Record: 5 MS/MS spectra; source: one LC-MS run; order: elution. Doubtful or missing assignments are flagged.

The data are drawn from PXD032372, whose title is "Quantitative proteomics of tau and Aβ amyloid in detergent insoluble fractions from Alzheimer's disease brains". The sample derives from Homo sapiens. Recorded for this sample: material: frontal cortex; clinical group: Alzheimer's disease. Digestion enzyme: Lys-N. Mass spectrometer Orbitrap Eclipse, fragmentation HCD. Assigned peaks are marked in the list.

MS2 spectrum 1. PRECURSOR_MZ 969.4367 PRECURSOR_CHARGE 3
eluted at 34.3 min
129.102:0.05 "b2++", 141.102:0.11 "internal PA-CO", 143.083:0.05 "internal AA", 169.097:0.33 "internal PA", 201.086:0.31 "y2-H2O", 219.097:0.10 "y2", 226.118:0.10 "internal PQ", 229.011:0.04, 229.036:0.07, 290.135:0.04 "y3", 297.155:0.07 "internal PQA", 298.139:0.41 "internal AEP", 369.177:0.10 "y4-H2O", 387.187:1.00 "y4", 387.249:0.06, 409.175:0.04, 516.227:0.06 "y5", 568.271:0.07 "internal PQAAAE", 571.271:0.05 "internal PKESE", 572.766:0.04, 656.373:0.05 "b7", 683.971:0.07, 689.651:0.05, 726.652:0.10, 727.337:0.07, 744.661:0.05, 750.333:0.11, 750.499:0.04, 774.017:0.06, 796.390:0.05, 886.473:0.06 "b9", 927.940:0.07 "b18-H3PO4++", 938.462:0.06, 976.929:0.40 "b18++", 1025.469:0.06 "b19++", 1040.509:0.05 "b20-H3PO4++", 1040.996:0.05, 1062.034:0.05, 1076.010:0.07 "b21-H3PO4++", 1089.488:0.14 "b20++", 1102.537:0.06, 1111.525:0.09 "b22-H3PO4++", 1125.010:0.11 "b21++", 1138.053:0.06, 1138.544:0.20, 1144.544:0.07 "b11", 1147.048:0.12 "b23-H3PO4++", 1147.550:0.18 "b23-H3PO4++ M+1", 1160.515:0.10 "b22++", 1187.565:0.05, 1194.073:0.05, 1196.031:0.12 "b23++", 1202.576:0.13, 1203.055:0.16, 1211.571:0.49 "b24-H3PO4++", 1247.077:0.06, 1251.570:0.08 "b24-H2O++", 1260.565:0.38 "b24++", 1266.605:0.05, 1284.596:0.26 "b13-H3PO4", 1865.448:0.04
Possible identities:
- KKAEGAATEEEGT[Phospho]PKESEPQAAAEPAEA (confidence 0.75)
- KKAEGAATEEEGTPKES[Phospho]EPQAAAEPAEA (confidence 0.10)
The fragments leave the site open.
Organism: Homo sapiens

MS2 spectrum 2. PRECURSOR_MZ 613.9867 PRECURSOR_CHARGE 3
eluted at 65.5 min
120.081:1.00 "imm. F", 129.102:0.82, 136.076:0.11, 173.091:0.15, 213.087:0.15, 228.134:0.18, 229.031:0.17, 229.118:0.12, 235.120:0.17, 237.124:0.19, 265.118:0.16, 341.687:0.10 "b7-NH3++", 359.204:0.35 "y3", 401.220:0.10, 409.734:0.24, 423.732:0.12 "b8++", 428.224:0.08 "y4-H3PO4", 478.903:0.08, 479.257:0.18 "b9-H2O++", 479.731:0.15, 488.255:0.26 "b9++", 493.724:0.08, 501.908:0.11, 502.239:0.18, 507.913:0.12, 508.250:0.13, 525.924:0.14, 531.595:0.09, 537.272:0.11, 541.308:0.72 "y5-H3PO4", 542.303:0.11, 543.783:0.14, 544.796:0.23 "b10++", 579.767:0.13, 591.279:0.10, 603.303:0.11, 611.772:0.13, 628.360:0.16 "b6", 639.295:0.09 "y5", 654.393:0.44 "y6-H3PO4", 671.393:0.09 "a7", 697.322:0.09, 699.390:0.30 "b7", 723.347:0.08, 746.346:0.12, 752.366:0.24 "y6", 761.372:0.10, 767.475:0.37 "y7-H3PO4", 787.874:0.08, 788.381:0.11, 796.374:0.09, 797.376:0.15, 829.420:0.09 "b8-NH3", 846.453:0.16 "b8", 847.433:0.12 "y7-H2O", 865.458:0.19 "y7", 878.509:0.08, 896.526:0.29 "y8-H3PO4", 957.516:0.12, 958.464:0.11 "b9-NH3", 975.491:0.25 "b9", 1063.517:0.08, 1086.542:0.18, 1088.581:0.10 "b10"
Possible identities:
- KRASGQAFELILS[Phospho]PRS (confidence 0.99)
Modified residues: phosphorylation on S13
Precursor error: -1.2 ppm
Intensity explained: 51%
Backbone bonds with an ion: 7 of 15
Organism: Homo sapiens

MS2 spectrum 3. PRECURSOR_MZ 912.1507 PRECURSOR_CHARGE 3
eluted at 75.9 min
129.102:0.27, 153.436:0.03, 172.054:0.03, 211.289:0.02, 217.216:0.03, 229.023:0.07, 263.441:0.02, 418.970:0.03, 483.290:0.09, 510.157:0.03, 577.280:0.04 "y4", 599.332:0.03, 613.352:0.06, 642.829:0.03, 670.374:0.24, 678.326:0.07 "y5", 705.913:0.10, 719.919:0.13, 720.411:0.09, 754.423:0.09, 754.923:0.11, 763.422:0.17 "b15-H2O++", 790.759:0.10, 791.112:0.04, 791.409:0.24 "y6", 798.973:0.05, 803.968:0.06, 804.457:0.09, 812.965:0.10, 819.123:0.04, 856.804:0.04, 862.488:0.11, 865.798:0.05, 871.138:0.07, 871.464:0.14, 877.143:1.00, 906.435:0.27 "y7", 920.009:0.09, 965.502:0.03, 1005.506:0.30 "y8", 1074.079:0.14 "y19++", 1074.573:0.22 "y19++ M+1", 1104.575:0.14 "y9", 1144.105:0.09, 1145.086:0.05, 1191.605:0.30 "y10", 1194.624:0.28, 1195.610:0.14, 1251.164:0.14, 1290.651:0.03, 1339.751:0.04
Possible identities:
- GKLTGMAFRVPTANVSVVDLTC[Carbamidomethyl]RLE (confidence 0.90)
Modified residues: carbamidomethylation on C22
Precursor error: -0.1 ppm
Intensity explained: 31%
Backbone bonds with an ion: 8 of 24
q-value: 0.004
Organism: Homo sapiens

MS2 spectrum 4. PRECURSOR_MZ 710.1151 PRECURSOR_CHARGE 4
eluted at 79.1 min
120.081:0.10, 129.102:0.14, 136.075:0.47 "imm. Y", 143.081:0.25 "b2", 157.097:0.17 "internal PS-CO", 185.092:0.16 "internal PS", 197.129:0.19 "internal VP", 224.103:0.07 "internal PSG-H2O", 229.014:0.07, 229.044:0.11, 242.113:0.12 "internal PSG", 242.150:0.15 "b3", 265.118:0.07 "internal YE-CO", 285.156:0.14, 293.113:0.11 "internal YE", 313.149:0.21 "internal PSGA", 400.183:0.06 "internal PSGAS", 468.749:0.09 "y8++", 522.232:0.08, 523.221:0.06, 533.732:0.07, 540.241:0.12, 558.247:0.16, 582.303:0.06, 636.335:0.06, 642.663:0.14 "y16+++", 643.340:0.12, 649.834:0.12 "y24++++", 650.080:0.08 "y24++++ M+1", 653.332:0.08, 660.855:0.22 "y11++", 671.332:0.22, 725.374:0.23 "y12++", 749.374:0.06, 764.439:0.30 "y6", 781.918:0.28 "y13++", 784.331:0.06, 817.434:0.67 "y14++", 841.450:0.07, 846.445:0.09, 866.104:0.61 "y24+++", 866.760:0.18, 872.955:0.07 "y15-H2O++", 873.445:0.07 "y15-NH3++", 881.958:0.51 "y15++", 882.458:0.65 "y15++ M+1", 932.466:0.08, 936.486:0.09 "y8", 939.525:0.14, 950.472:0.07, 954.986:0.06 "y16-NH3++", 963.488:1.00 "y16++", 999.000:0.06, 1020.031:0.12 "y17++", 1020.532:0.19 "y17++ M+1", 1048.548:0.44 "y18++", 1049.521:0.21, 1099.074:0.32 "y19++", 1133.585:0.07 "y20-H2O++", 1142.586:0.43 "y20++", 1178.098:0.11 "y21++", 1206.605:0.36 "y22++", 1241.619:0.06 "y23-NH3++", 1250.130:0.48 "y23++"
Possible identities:
- AAVPSGASTGIYEALELRDGDKQRYLG (confidence 0.99)
Modified residues: none
Precursor error: -1.5 ppm
Intensity explained: 79%
Backbone bonds with an ion: 17 of 26
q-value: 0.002
Organism: Homo sapiens

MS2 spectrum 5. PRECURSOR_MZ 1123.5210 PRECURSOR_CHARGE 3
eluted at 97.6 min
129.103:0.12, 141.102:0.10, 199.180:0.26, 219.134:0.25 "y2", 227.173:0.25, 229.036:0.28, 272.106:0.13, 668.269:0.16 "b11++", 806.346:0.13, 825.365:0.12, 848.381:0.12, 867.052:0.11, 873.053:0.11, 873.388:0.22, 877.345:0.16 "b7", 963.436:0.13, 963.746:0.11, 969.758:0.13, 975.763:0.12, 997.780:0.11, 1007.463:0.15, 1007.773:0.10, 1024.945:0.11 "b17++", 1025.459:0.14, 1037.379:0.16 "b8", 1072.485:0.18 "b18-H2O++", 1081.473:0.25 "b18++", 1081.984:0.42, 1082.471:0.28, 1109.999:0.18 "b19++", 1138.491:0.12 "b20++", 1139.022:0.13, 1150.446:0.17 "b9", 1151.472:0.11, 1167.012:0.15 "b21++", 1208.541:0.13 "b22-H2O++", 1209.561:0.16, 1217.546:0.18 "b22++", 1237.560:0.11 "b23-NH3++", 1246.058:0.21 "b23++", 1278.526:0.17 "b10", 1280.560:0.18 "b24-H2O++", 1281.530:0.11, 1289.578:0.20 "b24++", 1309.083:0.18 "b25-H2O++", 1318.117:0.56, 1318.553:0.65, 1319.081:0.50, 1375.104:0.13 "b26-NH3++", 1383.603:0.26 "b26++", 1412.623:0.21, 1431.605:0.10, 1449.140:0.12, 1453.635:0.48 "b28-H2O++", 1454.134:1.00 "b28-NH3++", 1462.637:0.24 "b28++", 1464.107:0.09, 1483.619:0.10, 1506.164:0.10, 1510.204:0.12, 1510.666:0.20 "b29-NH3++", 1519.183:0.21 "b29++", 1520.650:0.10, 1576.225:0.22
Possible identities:
- KE[Carbamidomethyl]AESC[Carbamidomethyl]DC[Carbamidomethyl]LQGFQLTHSLGGGTGSGMGTLLIS (confidence 0.15)
- KEAE[Carbamidomethyl]SC[Carbamidomethyl]DC[Carbamidomethyl]LQGFQLTHSLGGGTGSGMGTLLIS (confidence 0.15)
- [Carbamidomethyl]-KEAESC[Carbamidomethyl]DC[Carbamidomethyl]LQGFQLTHSLGGGTGSGMGTLLIS (confidence 0.10)
- [Carbamidomethyl]-KEAESC[Carbamidomethyl]DC[Carbamidomethyl]LQGFQLTHSLGGGTGSGMGTLLLS (confidence 0.10)